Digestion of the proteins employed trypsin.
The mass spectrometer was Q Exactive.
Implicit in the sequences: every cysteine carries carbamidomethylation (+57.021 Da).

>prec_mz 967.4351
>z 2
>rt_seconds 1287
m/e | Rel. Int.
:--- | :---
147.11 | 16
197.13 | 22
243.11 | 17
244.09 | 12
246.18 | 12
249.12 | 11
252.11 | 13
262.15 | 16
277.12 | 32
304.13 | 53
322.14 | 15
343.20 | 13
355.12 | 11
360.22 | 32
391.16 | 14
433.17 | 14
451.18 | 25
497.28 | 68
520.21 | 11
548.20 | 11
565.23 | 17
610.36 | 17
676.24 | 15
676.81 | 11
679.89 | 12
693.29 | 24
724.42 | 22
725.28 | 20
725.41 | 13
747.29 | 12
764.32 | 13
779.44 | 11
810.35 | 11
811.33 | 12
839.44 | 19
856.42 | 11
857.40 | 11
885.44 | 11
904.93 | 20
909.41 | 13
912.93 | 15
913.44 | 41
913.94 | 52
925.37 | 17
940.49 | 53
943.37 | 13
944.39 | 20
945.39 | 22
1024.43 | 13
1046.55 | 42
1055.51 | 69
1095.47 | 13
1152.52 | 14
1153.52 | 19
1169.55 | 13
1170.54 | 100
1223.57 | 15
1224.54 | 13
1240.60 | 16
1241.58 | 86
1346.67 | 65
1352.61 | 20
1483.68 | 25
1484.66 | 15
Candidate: SSFENQAN(+0.98)N(+0.98)TDNIHNVK
ID confidence: confident, 99%
Modified residues: deamidation on N8 and deamidation on N9; Formula: C79H120N24O33; Bonds covered: 14 of 16; Neutral mass: 1932.856 Da; Order not shown by the fragments: S1-F3
Identified fragments: y1 147.11 | internal NQ 243.11 | internal EN 244.09 | y2 246.18 | internal FE-CO 249.12 | internal HN 252.11 | internal FE 277.12 | b3-H2O 304.13 | b3 322.14 | y3-NH3 343.20 | y3 360.22 | internal FEN 391.16 | b4-H2O 433.17 | b4 451.18 | y4 497.28 | b5-NH3 548.20 | b5 565.23 | y5 610.36 | y12-NH3²⁺ 676.81 | b6 693.29 | y6 724.42 | b7-NH3 747.29 | b7 764.32 | y7 839.44 | y8 940.49 | y9 1055.51 | y10-NH3 1153.52 | y10 1170.54 | y11-H2O 1223.57 | y11-NH3 1224.54 | y11 1241.58 | y12-NH3 1352.61 | y13 1483.68